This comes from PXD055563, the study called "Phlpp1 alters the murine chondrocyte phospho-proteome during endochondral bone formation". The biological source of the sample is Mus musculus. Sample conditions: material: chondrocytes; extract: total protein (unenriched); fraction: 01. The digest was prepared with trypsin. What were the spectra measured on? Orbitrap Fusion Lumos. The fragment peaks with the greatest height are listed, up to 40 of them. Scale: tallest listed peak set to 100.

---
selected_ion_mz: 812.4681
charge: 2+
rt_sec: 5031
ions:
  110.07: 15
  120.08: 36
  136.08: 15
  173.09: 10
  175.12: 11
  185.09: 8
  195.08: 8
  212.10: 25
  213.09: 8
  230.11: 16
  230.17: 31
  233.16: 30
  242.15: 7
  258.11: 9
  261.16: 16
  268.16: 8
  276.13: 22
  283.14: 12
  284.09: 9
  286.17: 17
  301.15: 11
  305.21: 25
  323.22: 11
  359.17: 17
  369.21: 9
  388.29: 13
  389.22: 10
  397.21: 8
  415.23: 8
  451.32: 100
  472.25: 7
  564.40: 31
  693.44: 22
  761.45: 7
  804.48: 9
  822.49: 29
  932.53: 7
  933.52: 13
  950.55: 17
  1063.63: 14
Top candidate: LFQTALQEEIK(tmtpro) (prob. 99%)
Elemental formula: C68[13C]7H123N15[15N]2O22 | Source protein: Ras GTPase-activating-like protein IQGAP1 (Iqgap1, Q9JKF1) | Location: 1025-1035 | Species: Mus musculus
What each peak is:
451.32 → y1
120.08 → imm F
564.40 → y2
233.16 → a2
822.49 → y4
212.10 → QT-H2O internal
305.21 → intact tag
276.13 → FQ internal
693.44 → y3
950.55 → y5
286.17 → TAL internal
230.11 → QT internal
261.16 → b2
1063.63 → y6
933.52 → y5-NH3
283.14 → QTA-H2O internal
301.15 → QTA internal
173.09 → TA internal
389.22 → b3
804.48 → y4-H2O
258.11 → QE internal
268.16 → TAL-H2O internal
242.15 → LQ internal
932.53 → y5-H2O
472.25 → b4-H2O